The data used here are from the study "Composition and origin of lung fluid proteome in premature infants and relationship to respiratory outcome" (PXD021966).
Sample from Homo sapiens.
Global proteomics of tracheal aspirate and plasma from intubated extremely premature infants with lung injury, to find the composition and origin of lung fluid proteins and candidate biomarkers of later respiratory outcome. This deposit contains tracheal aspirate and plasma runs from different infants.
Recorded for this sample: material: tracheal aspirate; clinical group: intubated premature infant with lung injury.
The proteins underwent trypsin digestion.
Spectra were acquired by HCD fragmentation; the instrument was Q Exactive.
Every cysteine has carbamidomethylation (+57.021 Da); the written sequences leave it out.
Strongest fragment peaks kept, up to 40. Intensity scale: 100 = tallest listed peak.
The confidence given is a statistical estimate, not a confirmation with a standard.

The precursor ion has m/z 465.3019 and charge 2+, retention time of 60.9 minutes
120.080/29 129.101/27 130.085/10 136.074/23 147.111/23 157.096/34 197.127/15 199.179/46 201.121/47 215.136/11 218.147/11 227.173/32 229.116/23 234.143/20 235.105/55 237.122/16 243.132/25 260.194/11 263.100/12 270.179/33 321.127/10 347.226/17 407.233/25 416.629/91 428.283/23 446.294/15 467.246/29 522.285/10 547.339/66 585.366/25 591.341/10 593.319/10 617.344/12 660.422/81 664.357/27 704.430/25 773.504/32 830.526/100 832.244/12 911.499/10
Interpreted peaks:
y1+ +K	147.111
y2+ +S	234.143
y3+ +I	347.226
y4+ +V	446.294
y5+ +T	547.339
y6+ +L	660.422
y7+ +L	773.504
y8+ +G	830.526
b2+ +VG	157.096
b3+ +L	270.179
y1-NH3+	130.085
y4-H2O+	428.283
y4-NH3++	215.136
a2+	129.101
int(LL-CO)	199.179
int(TV)	201.121
int(LL)	227.173
Peptide: VGLLTVISK
Match confidence: confident
Other possibilities: none
Mods: none
Chemical formula: C43H80N10O12
Error: -7.0 ppm
Cleavages seen: 8 of 8
From protein: Prostate stem cell antigen (PSCA, O43653)
Protein positions: 47-55
Observed mass: 928.589 Da
Termini: one end was not made by the enzyme
Order not shown by the fragments: none